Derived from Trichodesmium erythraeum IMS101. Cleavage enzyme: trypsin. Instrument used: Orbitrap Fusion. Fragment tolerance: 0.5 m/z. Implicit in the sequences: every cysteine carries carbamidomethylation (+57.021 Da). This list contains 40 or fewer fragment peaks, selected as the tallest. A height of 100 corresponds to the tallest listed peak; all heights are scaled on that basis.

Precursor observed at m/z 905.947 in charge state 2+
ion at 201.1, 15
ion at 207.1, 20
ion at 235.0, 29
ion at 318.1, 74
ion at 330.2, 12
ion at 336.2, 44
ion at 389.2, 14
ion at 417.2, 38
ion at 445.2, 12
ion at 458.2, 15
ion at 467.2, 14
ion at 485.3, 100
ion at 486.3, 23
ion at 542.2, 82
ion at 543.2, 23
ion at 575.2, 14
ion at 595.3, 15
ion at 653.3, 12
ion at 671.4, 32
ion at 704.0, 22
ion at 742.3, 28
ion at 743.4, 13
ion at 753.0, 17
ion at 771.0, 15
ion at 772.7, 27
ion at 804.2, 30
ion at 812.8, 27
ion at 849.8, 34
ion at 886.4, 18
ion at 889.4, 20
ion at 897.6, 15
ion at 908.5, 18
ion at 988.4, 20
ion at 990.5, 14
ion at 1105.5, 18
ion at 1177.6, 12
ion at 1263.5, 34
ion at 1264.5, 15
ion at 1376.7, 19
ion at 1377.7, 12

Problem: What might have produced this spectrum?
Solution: SFTVLSADTFAEGPPSGK
Estimated probability: 0.99

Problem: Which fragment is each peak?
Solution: y5 485.3, y6 542.2, y7 671.4, y8 742.3, y9 889.4, y9(2+) 445.2, y10 990.5, y11 1105.5, y13 1263.5, y14 1376.7, b2 235.0, b3 336.2, y5-18 467.2, y7-18 653.3, b3-18 318.1, b4-18 417.2, a2 207.1, y5 iso1 486.3, y6 iso1 543.2, y8 iso1 743.4, y13 iso1 1264.5, y14 iso1 1377.7

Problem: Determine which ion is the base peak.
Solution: m/z 485.3 represents y5, namely the last 5 residues (PPSGK), charge 1+.

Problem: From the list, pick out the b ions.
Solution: b2 and b3.